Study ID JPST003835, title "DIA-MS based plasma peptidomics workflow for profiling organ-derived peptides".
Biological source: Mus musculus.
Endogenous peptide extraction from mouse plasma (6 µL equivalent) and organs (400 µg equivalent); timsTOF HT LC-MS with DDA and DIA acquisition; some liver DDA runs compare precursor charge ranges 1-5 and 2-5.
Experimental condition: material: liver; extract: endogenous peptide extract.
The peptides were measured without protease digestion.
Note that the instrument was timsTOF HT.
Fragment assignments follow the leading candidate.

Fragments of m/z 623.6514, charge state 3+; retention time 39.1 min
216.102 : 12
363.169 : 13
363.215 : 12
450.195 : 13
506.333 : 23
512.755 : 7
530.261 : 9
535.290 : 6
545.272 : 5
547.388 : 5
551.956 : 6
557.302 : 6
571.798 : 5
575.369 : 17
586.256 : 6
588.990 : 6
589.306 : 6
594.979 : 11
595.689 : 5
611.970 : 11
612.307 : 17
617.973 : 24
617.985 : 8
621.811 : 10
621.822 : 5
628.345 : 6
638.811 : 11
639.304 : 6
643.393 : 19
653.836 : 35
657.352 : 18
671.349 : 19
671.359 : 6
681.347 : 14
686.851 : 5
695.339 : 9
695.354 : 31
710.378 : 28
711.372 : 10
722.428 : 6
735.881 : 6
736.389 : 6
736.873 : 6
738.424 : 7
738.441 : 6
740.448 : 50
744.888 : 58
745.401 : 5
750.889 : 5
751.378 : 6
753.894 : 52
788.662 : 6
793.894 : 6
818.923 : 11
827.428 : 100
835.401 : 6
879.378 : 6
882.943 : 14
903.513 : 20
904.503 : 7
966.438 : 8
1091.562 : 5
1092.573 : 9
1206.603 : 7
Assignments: 506.333 = y4+, 643.393 = y5+, 740.448 = y6+, 903.513 = y7+, 1091.562 = y9+, 653.836 = y11++, 710.378 = y12++, 753.894 = y13++, 827.428 = y14++, 551.956 = y14+++, 363.169 = b3+, 450.195 = b4+, 835.401 = b8+, 966.438 = b9+, 744.888 = y13-H2O++, 818.923 = y14-NH3++, 882.943 = y15-NH3++, 545.272 = b5-H2O+, 793.894 = b14-H2O++, 617.973 = parent-NH3+++, 363.215 = int PHK, 575.369 = int PHKLV
Top candidate: SQFSLTNGMYPHKLVF, 99%
Calculated monoisotopic mass: 1867.9291 Da | Bond coverage: 10 of 15 | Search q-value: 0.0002 | Source protein: Large ribosomal subunit protein eL6 (Rpl6, P47911) | Location: 281-296 | Taxon: Mus musculus | Residues whose order the peaks leave open: S1-Q2, T6-N7, K13-F16